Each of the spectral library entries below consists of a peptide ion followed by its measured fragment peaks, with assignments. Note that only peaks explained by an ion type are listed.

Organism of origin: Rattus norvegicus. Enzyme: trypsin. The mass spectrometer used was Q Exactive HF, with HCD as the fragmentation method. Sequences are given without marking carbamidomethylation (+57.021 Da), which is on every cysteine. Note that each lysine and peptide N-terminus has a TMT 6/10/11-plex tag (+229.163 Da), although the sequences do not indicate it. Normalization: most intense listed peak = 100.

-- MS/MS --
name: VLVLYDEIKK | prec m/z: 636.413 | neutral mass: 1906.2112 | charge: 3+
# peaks
136.08|10 [Y immonium]
230.17|100 [cleaved tag]
301.25|21 [a1]
329.24|56 [b1]
376.28|44 [y1]
423.82|23 [y3++]
442.32|32 [b2]
488.34|60 [y4++]
541.39|38 [b3]
627.38|12 [y6++]
654.48|23 [b4]
683.93|23 [y7++]
733.45|8 [y8++]
766.48|12 [b9++]
790.00|34 [y9++]
817.54|6 [b5]
932.56|35 [b6]
1090.68|7 [y5]
P(correct): 99%